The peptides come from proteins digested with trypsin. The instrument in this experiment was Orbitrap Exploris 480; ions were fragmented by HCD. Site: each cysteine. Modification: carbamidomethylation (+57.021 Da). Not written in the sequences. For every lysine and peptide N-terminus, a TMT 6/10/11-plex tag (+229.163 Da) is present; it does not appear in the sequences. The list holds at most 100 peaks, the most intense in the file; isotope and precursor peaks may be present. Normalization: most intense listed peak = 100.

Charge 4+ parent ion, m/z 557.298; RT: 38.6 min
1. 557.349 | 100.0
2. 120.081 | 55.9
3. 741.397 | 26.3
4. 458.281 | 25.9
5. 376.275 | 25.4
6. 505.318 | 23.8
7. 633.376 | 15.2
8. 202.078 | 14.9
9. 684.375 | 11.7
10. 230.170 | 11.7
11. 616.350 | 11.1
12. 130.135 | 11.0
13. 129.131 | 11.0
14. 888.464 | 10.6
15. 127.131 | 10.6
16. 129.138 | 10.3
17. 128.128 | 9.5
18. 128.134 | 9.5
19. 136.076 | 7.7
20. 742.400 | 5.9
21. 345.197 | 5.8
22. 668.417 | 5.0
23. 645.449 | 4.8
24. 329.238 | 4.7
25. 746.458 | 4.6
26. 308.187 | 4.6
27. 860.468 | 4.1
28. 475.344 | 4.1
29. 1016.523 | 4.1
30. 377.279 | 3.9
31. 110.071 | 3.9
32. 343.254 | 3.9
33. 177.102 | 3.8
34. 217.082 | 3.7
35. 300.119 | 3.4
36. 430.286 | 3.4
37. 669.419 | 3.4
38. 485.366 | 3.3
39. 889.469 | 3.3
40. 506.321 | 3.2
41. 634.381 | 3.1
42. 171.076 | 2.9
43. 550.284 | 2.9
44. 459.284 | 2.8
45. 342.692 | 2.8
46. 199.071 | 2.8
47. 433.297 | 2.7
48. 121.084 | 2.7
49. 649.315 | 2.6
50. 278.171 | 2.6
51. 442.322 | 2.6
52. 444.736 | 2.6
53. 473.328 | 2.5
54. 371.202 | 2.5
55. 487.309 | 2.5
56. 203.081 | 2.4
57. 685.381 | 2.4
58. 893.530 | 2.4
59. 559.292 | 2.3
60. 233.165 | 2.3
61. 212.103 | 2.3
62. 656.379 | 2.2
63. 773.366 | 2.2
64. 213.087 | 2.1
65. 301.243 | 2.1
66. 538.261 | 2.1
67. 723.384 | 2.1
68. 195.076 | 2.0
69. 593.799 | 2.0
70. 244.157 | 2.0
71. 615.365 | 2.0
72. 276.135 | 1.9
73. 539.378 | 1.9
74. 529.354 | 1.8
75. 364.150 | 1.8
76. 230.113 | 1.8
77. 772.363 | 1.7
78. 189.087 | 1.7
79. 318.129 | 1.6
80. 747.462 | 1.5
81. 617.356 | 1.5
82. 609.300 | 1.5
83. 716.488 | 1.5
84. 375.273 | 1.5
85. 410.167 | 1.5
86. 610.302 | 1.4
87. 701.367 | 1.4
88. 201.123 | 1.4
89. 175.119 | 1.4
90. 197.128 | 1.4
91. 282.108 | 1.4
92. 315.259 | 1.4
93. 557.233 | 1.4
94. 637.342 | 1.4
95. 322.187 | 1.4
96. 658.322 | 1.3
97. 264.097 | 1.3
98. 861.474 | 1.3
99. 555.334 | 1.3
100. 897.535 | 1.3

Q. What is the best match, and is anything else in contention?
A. DLPEGFQTSEFLQEK - 0.99

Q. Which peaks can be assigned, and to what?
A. Imm-F 120.081; Imm-F isotope 121.084; reporter ion 127.131; reporter ion 128.128; reporter ion 128.134; reporter ion 129.131; reporter ion 129.138; reporter ion 130.135; internal TS-H2O 171.076; internal TS 189.087; internal SE-H2O 199.071; internal QT-H2O 212.103; internal SE 217.082; internal QT 230.113; cleaved tag 230.170; y2-H2O^2 244.157; internal FQ 276.135; internal TSE-H2O 300.119; y3-H2O^2 308.187; internal TSE 318.129; b1 345.197; internal SEF 364.150; y1 376.275; y1 isotope 377.279; a2 430.286; b2 458.281; b2 isotope 459.284; y2-H2O 487.309; y2 505.318; y2 isotope 506.321; b3 555.334; y3-H2O 615.365; y3-NH3 616.350; y3-NH3 isotope 617.356; y3 633.376; y3 isotope 634.381; a4 656.379; b4 684.375; b4 isotope 685.381; b5-H2O 723.384; b5 741.397; b5 isotope 742.400; y4 746.458; y4 isotope 747.462; a6 860.468; a6 isotope 861.474; b6 888.464; b6 isotope 889.469; y5 893.530; b7 1016.523